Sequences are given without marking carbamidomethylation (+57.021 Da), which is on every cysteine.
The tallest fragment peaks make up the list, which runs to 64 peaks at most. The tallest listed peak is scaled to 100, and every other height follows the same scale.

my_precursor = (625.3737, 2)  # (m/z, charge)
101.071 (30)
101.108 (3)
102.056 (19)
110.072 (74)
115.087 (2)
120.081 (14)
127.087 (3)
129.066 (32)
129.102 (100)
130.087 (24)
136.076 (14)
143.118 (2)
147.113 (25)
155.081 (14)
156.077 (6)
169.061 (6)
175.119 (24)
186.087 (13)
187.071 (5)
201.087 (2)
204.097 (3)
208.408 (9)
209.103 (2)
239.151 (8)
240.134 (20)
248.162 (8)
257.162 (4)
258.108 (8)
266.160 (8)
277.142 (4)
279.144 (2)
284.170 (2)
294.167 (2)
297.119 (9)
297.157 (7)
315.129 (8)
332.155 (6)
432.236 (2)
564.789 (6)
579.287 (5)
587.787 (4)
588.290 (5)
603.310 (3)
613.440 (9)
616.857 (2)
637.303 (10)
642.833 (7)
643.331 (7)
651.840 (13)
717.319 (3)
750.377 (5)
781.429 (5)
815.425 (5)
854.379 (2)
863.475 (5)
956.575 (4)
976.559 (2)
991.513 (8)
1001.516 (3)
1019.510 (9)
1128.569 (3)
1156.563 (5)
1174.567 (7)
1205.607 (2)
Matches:
1. HRDIDILIVR	0.99
Modifications: none
Chemical formula: C55H96N18O15
Calculated monoisotopic mass: 1248.7303 Da
Mass error: +2.1 ppm
Share of listed intensity explained: 22%
Protein: Isocitrate dehydrogenase [NAD] subunit, mitochondrial (IDH3G, A0ABI7VT04)
Protein positions: 156-165
Measured neutral mass: 1248.733 Da
Residues the ladder does not order: H1-R2, D3-D5
Identified fragments: imm(H) = 110.072 | y1 = 175.119 | y2-NH3 = 257.162 | b2-NH3 = 277.142 | b2 = 294.167 | b7^2 = 432.236 | y5 = 613.440 | prec-NH3^2 = 616.857 | b5 = 637.303 | b7 = 863.475 | y8 = 956.575 | b8 = 976.559

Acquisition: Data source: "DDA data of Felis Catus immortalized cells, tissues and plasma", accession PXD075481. The material is from Felis catus. Sample details: material: brain tissue; health: healthy. The digesting enzyme was trypsin. Tandem mass spectra were obtained on Q Exactive HF by means of HCD fragmentation.